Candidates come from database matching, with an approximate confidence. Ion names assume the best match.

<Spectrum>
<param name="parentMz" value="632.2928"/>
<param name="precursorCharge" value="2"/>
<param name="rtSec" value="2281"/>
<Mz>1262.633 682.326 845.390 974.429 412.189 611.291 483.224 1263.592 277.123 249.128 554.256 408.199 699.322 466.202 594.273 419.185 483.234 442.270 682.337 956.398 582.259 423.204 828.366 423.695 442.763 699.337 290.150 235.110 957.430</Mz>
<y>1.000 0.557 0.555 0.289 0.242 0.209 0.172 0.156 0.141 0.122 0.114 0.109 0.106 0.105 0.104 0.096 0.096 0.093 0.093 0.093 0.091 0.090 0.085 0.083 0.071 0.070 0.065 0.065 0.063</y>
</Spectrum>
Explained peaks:
- b3, 290.150
- int AQAH, 408.199
- y3, 412.189
- b4, 419.185
- y7^2, 423.204
- y4-NH3, 466.202
- y4, 483.234
- b5, 582.259
- y5-NH3, 594.273
- y5, 611.291
- y6, 682.326
- y7-NH3, 828.366
- y7, 845.390
- y8, 974.429
Sequence: AAFEYAQAHQQ
Match confidence: almost certain
Molecular formula: C56H78N16O18
Error: +2.4 ppm
Share of listed intensity explained: 52%
Bond coverage: 6 of 10
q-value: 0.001
Measured neutral mass: 1262.571 Da
Peptide ends: one end was not made by the enzyme
Residues whose order the peaks leave open: A1-F3, H9-Q11

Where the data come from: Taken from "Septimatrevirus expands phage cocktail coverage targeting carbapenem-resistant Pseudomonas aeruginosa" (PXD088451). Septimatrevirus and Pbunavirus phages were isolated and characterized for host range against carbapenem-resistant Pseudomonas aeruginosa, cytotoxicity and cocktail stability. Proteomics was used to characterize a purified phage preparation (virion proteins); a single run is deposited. The proteins were cleaved with trypsin. Mass spectrometer: timsTOF HT.